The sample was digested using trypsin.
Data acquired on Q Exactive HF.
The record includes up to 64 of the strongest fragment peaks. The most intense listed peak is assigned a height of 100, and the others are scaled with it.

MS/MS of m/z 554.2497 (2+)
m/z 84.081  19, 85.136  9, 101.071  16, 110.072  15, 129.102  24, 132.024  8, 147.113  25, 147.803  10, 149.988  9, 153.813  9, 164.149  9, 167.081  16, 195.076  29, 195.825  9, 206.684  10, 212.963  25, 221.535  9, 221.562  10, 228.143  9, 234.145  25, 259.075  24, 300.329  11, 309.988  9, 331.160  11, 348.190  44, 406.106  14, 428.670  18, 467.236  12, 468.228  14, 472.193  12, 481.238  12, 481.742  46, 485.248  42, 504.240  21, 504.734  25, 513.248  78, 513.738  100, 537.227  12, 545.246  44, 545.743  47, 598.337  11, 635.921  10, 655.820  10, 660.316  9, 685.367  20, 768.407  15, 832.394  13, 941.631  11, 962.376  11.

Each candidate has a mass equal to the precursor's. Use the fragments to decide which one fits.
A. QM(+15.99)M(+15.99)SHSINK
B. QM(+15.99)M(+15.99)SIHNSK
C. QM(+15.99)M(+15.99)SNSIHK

Option B. Number of matched b and y ions: 4 for A, 7 for B and 4 for C.

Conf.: almost certain
Peak annotations: 84.081 imm K-NH3, 101.071 a1, 110.072 imm H, 129.102 y1-H2O, 147.113 y1, 234.145 y2, 259.075 b2-NH3, 331.160 y3-NH3, 348.190 y3, 406.106 b3-NH3, 428.670 b7-H2O++, 467.236 y4-H2O, 468.228 y4-NH3, 472.193 b8-H2O++, 485.248 y4, 545.246 precursor-H2O++, 545.743 precursor-NH3++, 598.337 y5, 685.367 y6, 768.407 y7-CH4SO, 832.394 y7